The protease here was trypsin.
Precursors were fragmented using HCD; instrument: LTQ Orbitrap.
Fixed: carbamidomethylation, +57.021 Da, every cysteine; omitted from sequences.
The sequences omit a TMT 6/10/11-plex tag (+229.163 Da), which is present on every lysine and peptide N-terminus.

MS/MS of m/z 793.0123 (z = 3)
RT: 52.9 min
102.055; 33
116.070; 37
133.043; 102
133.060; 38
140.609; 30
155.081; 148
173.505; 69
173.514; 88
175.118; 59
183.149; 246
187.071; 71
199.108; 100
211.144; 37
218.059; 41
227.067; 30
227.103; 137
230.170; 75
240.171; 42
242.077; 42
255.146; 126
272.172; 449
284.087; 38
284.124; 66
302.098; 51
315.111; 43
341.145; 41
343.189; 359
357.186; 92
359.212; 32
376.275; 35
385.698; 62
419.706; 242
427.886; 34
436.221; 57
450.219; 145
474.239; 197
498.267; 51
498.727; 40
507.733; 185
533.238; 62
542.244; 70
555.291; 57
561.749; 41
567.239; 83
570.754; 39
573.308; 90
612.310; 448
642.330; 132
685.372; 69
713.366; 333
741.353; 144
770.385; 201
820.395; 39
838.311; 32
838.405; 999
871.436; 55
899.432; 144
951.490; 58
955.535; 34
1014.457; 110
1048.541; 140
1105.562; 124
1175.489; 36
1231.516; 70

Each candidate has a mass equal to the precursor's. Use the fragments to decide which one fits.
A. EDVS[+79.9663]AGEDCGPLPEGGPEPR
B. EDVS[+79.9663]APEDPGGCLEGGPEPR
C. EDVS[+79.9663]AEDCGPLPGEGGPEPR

Option: A; peptide: EDVS[+79.9663]AGEDCGPLPEGGPEPR. Count of matched b and y ions: 14 for A, 11 for B and 10 for C.

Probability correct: 0.99
What each peak is:
imm. E: 102.055
imm. C(cam): 133.043
int. GP: 155.081
y1: 175.118
int. PL-CO: 183.149
int. GE: 187.071
int. PE-CO: 199.108
int. PL: 211.144
int. CG: 218.059
int. PE: 227.103
tag ion: 230.170
y2-NH3: 255.146
y2: 272.172
int. GED-H2O: 284.087
int. PEG: 284.124
int. GED: 302.098
int. CGP: 315.111
int. PEGG: 341.145
b1: 359.212
y8(2+): 419.706
b2: 474.239
y4: 498.267
y5: 555.291
int. PEGGPE: 567.239
b3: 573.308
y6: 612.310
b4-H3PO4: 642.330
b5-H3PO4: 713.366
y7: 741.353
b6-H3PO4: 770.385
y8-H2O: 820.395
y8: 838.405
b7-H3PO4: 899.432
y9: 951.490
b8-H3PO4: 1014.457
y10: 1048.541
y11: 1105.562
b10-H3PO4: 1231.516